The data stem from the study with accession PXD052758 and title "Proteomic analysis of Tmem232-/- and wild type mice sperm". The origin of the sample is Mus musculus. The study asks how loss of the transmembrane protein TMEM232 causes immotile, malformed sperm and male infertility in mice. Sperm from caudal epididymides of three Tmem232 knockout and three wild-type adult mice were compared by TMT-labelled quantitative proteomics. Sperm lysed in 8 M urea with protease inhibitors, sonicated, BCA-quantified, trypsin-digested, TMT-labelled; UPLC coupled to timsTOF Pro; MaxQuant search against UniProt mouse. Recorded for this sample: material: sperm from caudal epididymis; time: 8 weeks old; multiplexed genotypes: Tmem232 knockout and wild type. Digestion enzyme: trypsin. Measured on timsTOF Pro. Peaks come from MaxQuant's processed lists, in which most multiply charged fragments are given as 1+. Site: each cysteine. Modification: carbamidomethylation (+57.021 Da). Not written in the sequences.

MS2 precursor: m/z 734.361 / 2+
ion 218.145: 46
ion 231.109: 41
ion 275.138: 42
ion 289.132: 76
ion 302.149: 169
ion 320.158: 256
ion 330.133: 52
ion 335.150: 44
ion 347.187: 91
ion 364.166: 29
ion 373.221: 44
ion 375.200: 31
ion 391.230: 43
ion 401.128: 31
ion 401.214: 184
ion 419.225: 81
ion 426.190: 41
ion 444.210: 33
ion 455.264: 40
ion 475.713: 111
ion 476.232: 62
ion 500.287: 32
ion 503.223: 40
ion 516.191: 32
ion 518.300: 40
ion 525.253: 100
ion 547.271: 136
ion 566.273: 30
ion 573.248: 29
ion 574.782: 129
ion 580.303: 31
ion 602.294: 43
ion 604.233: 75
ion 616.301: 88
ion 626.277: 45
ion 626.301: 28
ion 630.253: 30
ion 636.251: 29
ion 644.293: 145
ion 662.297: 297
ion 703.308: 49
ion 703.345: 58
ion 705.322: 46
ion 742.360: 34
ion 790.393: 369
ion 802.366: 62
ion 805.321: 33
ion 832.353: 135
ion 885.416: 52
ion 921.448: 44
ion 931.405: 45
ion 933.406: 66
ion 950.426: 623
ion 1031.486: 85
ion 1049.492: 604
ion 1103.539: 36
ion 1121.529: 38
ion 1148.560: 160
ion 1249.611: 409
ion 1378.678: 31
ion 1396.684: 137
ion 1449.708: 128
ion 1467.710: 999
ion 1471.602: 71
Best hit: AFTVVCKDAEEAK (99%)
Elemental formula: C63H102N16O22S
Backbone bonds with an ion: 10 of 12
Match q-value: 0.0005
Protein match: Aspartate aminotransferase, mitochondrial (Got2, P05202)
Protein positions: 290-302
Cleavage: one end was not made by the enzyme
Marked peaks: {"y(3)": 347.187, "y(4)": 476.232, "y(5)": 547.271, "y(6)": 662.297, "y(7)": 790.393, "y(8)": 950.426, "y(8) 2+": 475.713, "y(9)": 1049.492, "y(9) 2+": 525.253, "y(10)": 1148.560, "y(10) 2+": 574.782, "y(11)": 1249.611, "y(12)": 1396.684, "b(3)": 320.158, "b(4)": 419.225, "b(5)": 518.300, "b(8)": 921.448, "b(10)": 1121.529, "y(6)-H2O": 644.293, "y(8)-NH3": 933.406, "y(9)-H2O": 1031.486, "y(10)-NH3 2+": 566.273, "y(11)-H2O 2+": 616.301, "y(12)-H2O": 1378.678, "b(3)-H2O": 302.149, "b(4)-H2O": 401.214, "b(5)-H2O": 500.287, "b(10)-H2O": 1103.539, "precursor": 1467.710, "int(CK)": 289.132, "int(KDAE)": 444.210}